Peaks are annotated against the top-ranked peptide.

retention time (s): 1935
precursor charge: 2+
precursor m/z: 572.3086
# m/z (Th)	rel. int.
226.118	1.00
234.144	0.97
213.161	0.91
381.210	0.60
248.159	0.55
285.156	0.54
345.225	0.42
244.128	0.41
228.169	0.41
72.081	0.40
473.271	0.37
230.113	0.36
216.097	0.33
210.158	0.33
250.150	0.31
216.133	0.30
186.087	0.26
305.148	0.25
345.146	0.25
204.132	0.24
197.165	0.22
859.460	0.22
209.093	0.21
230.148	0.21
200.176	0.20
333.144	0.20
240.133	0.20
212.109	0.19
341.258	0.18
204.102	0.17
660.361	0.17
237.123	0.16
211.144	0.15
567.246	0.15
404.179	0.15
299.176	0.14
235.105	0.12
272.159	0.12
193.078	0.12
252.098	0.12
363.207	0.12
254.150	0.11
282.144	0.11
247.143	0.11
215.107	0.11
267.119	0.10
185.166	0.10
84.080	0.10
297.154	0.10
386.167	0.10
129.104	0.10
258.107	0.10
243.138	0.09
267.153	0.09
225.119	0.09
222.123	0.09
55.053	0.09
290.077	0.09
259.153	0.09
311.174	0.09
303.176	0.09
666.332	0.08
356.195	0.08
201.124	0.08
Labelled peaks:
345.225,y3
660.361,y6
859.460,y8
186.087,b2
285.156,b3
356.195,b4
72.081,imm V
Suggested sequence: GQVAQSVEGLR
Probability: 0.35

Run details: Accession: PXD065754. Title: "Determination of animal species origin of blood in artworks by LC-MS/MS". Experimental condition: extract: tryptic peptide digest. Enzyme: trypsin. Instrument | timsTOF HT.